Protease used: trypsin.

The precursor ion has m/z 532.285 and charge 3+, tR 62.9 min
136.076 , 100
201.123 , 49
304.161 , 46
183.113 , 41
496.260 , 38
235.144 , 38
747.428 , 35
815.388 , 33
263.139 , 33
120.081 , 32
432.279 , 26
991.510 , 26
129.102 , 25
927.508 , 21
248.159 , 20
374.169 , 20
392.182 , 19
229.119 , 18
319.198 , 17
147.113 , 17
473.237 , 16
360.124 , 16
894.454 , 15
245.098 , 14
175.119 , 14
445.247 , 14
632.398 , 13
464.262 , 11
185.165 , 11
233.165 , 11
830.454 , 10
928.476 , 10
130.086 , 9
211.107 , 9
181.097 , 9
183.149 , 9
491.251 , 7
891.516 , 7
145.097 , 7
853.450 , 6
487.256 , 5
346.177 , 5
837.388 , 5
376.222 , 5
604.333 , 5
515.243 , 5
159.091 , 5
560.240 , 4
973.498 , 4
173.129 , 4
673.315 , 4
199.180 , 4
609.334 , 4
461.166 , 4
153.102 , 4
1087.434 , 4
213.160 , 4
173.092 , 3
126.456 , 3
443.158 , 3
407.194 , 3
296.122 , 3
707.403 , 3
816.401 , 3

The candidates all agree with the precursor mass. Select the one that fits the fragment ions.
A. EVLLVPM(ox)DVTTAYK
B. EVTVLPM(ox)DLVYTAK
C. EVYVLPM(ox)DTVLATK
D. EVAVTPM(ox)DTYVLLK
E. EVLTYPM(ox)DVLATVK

The peptide is EVYVLPM(ox)DTVLATK (C). Matched b and y ions stand at 2 for A, 3 for B, 13 for C, 2 for D and 2 for E.

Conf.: 99%
Fragment ions: 147.113 = y1+, 248.159 = y2+, 319.198 = y3+, 432.279 = y4+, 632.398 = y6+, 747.428 = y7+, 894.454 = y8+, 991.510 = y9+, 496.260 = y9++, 229.119 = b2+, 392.182 = b3+, 491.251 = b4+, 604.333 = b5+, 129.102 = y1-H2O+, 130.086 = y1-NH3+, 927.508 = y9-CH4SO+, 973.498 = y9-H2O+, 464.262 = y9-CH4SO++, 487.256 = y9-H2O++, 211.107 = b2-H2O+, 374.169 = b3-H2O+, 473.237 = b4-H2O+, 201.123 = a2+, 145.097 = internal-AT-CO, 173.092 = internal-AT, 185.165 = internal-VL-CO, 213.160 = internal-VL, 235.144 = internal-VY-CO, 263.139 = internal-VY, 360.124 = internal-PM(ox)D, 376.222 = internal-YVL, 560.240 = internal-PM(ox)DTV, 136.076 = immonium Y